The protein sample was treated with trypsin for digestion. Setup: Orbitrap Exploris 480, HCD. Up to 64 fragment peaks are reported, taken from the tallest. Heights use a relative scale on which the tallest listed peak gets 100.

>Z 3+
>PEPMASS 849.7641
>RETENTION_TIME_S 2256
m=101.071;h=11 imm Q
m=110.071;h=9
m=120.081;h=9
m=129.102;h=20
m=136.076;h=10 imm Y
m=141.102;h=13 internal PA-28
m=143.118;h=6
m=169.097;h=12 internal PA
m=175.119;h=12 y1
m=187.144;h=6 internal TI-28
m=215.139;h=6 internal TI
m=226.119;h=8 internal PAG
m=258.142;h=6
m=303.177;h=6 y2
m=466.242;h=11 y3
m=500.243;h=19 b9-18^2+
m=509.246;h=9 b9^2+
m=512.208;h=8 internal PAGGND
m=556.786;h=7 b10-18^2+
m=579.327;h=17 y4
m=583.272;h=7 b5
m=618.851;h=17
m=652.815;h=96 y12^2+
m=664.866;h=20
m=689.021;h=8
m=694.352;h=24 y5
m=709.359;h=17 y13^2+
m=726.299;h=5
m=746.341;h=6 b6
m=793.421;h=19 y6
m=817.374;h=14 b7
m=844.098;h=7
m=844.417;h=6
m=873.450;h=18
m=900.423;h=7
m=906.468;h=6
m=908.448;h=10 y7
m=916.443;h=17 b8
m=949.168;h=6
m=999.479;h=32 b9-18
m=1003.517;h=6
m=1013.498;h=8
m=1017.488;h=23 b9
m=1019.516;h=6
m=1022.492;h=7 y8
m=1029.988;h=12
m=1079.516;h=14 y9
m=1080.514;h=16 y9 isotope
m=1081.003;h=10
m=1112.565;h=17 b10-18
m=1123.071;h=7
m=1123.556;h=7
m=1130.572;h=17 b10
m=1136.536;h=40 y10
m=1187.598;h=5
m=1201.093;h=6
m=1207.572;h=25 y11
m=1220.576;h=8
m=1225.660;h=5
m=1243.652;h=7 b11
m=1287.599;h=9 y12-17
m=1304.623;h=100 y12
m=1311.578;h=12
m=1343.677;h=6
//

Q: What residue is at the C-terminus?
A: Arginine (R).

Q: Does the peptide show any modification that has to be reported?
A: Yes, record cyclisation to pyroglutamate on the N-terminus.

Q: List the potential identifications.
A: [-17.0265]-QKVEDYAVTILPAGGNDVDLYQR, 99%

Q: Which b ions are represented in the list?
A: b5, b6, b7, b8, b9, b10 and b11.